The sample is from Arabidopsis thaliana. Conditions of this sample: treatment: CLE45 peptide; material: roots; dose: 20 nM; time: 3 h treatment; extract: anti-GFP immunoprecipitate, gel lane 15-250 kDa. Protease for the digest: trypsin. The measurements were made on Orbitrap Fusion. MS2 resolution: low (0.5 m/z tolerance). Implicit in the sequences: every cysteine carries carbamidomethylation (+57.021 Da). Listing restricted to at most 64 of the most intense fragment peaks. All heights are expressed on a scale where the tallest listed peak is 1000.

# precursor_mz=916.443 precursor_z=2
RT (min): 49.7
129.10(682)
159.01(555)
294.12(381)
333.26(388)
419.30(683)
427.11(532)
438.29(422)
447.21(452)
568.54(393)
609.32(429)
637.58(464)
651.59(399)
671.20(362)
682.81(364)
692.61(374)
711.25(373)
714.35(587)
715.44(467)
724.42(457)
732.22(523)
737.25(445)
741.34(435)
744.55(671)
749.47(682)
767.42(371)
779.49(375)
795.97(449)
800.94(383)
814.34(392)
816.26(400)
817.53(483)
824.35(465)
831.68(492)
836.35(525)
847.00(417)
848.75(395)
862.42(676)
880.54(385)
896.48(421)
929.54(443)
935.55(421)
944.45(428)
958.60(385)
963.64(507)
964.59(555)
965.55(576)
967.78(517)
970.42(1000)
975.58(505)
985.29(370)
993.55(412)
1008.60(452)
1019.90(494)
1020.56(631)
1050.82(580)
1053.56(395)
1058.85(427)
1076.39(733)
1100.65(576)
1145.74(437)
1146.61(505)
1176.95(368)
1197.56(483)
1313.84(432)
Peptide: GIGVDNMHYLNDGLWK (90%)
Explained intensity: 15% | Backbone bonds with an ion: 5 of 15 | Residues whose order the peaks leave open: G1-I2, G3-M7, Y9-L10, N11-L14, W15-K16
Fragment ions:
129.10,y_1-H2O
159.01,immonium W
333.26,y_2
732.22,y_6
824.35,b_8
831.68,y_14++
1008.60,y_8
1100.65,b_10
1145.74,y_9